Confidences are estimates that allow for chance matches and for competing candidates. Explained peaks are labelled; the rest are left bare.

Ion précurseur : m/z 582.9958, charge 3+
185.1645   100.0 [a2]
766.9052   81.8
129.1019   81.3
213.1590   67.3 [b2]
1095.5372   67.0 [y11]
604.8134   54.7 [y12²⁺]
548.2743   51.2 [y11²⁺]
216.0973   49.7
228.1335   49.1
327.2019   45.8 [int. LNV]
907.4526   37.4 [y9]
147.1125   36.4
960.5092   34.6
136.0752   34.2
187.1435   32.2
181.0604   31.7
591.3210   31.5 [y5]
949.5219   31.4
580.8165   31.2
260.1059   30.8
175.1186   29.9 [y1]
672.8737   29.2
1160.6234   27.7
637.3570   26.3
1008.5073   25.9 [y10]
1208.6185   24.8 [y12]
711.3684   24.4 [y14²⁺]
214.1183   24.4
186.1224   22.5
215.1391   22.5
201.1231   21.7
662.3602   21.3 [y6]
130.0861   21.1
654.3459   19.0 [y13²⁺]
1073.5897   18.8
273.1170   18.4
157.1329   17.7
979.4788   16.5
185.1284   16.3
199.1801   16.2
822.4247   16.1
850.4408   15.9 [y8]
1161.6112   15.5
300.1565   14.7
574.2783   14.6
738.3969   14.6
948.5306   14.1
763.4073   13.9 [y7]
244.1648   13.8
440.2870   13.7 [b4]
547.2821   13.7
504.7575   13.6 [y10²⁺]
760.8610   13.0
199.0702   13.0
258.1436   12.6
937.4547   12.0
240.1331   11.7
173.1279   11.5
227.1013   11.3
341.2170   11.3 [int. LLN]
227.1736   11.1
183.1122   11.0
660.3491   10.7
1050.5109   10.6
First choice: VLLNVISTGSTASSNKR
Match confidence: confident, 99%
Modifications: none
Theoretical neutral mass: 1745.9636 Da
Precursor mass error: +1.1 ppm
Explained intensity: 38%
Backbone bonds with an ion: 12 of 16
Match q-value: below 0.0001
Likely co-fragmented peptide: SQGMALSLGDKINSAQK, 3+, precursor 583.30. Ions: 147.1125 (y1); 216.0973 (b2); 273.1170 (b3); 547.2821 (y5); 960.5092 (y9); 1073.5897 (y10); 1160.6234 (y11)

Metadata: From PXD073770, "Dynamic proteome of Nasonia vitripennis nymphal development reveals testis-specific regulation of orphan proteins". Organism: Nasonia vitripennis. Protease for the digest: trypsin. MS used: Q Exactive HF.